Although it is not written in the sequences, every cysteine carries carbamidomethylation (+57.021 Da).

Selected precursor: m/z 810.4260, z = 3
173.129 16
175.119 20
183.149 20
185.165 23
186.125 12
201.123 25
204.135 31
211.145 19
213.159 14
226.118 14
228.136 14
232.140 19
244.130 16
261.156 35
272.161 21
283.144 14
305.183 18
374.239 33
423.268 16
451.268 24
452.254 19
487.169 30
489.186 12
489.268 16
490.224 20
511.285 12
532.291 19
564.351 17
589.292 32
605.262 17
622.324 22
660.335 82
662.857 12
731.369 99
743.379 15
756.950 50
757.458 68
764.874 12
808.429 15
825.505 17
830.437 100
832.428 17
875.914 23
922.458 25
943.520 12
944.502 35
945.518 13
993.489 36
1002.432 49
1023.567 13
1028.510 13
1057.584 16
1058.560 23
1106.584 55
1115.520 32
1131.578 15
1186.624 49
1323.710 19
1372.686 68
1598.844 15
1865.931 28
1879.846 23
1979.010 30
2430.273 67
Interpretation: LSIHIDENALHEILNEVDLNK, probability 99%
Calculated monoisotopic mass: 2428.2598 Da | Precursor error: -1.5 ppm | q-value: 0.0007 | From protein: Glycerol-3-phosphate dehydrogenase, mitochondrial (gpd2, F1Q555) | Residues: 654-674 | Order not fixed by the main ion series: L1-S2, I3-H4, D6-E7, N15-V17, N20-K21
Fragment ions:
173.129  a2
201.123  b2
244.130  y2-NH3
261.156  y2
374.239  y3
423.268  a4
451.268  b4
489.268  y4
564.351  b5
622.324  b11(2+)
743.379  b13(2+)
808.429  b7
922.458  b8
944.502  y8
993.489  b9
1028.510  b18(2+)
1057.584  y9
1106.584  b10
1186.624  y10
1323.710  y11
1372.686  b12
1598.844  b14
1865.931  y16
1979.010  y17

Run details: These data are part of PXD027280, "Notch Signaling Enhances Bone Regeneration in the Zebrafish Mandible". The analysed material came from Danio rerio. Conditions of this sample: material: regenerating mandible tissue. Protein cleavage by trypsin. Spectra were acquired on Q Exactive HF. The software merged each recognised isotope cluster into one peak at charge 1.